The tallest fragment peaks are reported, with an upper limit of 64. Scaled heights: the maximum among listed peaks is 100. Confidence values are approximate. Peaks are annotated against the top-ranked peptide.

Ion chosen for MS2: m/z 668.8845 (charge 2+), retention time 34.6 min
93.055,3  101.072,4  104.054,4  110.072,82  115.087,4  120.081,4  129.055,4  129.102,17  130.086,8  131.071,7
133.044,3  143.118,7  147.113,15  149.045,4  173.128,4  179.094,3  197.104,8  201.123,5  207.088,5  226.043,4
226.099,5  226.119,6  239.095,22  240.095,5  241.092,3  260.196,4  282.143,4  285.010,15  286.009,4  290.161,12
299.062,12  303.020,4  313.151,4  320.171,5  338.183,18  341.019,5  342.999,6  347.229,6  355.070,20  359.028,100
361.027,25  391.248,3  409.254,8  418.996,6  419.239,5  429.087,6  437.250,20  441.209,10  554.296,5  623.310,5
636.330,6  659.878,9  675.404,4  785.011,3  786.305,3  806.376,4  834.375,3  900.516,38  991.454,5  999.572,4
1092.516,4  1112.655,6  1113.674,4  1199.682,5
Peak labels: y1 (147.113), y2 (260.196), y3 (347.229), y6 (675.404), y8 (900.516), y9 (999.572), y10 (1112.655), y11 (1199.682), b3 (338.183), b4 (437.250), y1-H2O (129.102), y1-NH3 (130.086), b2-H2O (207.088), b3-H2O (320.171), b4-H2O (419.239), a2 (197.104), a4 (409.254), precursor-H2O(2+) (659.878), PQS internal (313.151), PQSQ internal (441.209), PQSQI internal (554.296), imm. Q (101.072), imm. H (110.072)
ID: HSLVPQSQISLK
Conf.: very high
Modifications: none; Mass error: +2.5 ppm; Bond coverage: 8 of 11; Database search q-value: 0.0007; Organism: Mus musculus; Order not fixed by the main ion series: P5-Q6, S7-I9

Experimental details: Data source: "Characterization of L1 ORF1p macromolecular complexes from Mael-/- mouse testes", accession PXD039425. Material from Mus musculus was analysed. Sample details: strain: C57BL/6; material: testis extract; genotype: Mael knockout; time: 3 months of age; treatment: anti-ORF1p immunoprecipitation; extract: 300 mM KCl wash; rnase treatment: none. Digest: trypsin. The fragmentation method was HCD, and the measurements were made on Q Exactive.